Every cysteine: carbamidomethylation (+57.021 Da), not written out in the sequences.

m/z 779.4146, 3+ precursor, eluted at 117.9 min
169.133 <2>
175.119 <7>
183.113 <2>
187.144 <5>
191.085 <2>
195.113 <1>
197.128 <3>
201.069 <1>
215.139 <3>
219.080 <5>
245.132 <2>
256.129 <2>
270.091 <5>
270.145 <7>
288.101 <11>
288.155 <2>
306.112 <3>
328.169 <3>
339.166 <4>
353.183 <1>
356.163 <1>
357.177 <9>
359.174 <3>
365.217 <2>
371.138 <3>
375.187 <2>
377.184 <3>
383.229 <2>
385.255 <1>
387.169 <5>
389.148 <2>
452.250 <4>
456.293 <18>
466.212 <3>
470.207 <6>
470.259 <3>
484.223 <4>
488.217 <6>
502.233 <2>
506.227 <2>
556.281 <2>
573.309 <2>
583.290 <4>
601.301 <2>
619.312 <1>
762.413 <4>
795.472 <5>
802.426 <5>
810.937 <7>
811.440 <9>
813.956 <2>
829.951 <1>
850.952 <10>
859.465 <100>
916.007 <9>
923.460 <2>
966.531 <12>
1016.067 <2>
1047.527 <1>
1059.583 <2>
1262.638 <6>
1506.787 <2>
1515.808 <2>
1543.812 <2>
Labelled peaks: 175.12 (y1), 385.26 (y3), 456.29 (y4), 795.47 (y7), 762.41 (y13++), 810.94 (y14++), 859.47 (y15++), 916.01 (y16++), 966.53 (y17++), 1016.07 (y18++), 1059.58 (y19++), 219.08 (b2), 306.11 (b3), 506.23 (b5), 619.31 (b6), 1506.79 (y13-NH3), 802.43 (y14-NH3++), 850.95 (y15-NH3++), 201.07 (b2-H2O), 288.10 (b3-H2O), 387.17 (b4-H2O), 488.22 (b5-H2O), 601.30 (b6-H2O), 191.09 (a2), 187.14 (internal-TI-CO), 195.11 (internal-PP), 197.13 (internal-TI-H2O), 215.14 (internal-TI), 245.13 (internal-ML), 270.15 (internal-SVT-H2O), 288.16 (internal-SVT), 375.19 (internal-SSVT), 811.44 (y14++ 13C)
Shortlist:
1. MSSVTIPPPACMLRPLEAPLR [99%]
Modifications: only the fixed ones
Precursor error: +0.2 ppm
Share of listed intensity explained: 74%
Bonds covered: 11 of 20
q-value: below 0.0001
Measured neutral mass: 2335.222 Da
Order taken from the database: M1-S2, P9-R14, P15-E17, P19-L20

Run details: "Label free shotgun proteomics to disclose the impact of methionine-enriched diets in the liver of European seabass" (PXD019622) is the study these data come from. Sample: Dicentrarchus labrax. Sample conditions: material: liver; time: 85 days of feeding. Cleavage enzyme: trypsin. The spectra were recorded on Q Exactive.